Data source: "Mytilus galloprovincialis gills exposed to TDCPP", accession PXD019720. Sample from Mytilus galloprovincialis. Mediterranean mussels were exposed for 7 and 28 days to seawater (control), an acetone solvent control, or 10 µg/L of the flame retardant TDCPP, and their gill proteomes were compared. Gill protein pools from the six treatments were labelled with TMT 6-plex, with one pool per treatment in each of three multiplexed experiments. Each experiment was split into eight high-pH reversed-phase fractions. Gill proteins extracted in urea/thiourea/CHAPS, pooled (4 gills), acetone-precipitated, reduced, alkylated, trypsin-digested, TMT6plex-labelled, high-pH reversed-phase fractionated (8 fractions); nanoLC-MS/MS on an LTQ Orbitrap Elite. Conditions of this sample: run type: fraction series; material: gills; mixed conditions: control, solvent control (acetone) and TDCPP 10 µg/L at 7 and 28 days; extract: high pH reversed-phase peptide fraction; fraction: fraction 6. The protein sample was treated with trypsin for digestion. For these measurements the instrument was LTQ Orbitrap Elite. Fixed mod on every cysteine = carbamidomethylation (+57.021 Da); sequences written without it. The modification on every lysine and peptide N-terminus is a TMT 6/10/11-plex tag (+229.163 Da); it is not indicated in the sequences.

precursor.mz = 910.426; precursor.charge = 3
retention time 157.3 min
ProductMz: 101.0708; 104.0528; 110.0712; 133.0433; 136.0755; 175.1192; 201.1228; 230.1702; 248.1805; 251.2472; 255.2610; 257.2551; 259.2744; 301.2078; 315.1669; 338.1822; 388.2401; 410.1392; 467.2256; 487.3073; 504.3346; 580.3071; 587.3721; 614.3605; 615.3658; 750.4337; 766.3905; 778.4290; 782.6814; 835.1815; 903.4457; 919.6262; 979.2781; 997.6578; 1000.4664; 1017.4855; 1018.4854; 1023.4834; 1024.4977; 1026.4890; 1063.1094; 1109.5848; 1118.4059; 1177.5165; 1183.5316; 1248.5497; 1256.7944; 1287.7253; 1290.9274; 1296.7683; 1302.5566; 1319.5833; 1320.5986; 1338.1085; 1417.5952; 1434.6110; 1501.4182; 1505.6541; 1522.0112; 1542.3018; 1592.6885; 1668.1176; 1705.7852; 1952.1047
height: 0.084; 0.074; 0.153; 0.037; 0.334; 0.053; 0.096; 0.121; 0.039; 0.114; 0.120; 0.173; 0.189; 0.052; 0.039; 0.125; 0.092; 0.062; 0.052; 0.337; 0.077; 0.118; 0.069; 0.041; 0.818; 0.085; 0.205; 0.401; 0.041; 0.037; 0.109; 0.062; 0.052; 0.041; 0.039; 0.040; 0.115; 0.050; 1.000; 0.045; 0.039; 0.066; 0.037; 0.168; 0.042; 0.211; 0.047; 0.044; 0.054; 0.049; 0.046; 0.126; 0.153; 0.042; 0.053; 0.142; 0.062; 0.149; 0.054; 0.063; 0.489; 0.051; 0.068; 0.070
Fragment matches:
175.1192  y1 +R
338.1822  y2 +Y
467.2256  y3 +E
580.3071  y4 +L
766.3905  y5 +W
903.4457  y6 +H
1017.4855  y7 +N
1177.5165  y8 +C
1248.5497  y9 +A
1319.5833  y10 +A
1434.6110  y11 +D
1505.6541  y12 +A
1592.6885  y13 +S
1705.7852  y14 +I
301.2078  b1 +A
388.2401  b2 +S
487.3073  b3 +V
615.3658  b4 +Q
778.4290  b5 +Y
1024.4977  b7 +MD
1000.4664  y7-NH3
1302.5566  y10-NH3
1417.5952  y11-NH3
587.3721  a4
750.4337  a5
201.1228  int IS
315.1669  int SVQ
410.1392  int YMD
101.0708  imm Q
104.0528  imm M
110.0712  imm H
133.0433  imm C(cam)
136.0755  imm Y
230.1702  cleaved tag
Peptide call: ASVQYMDISADAACNHWLEYR (99%)
Modified residues: only the fixed ones; Chemical formula: C116[13C]4H178N31[15N]O37S2; Monoisotopic mass: 2728.2577 Da; Intensity explained: 75%; Backbone bonds with an ion: 19 of 20; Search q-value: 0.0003; Observed mass: 2728.256 Da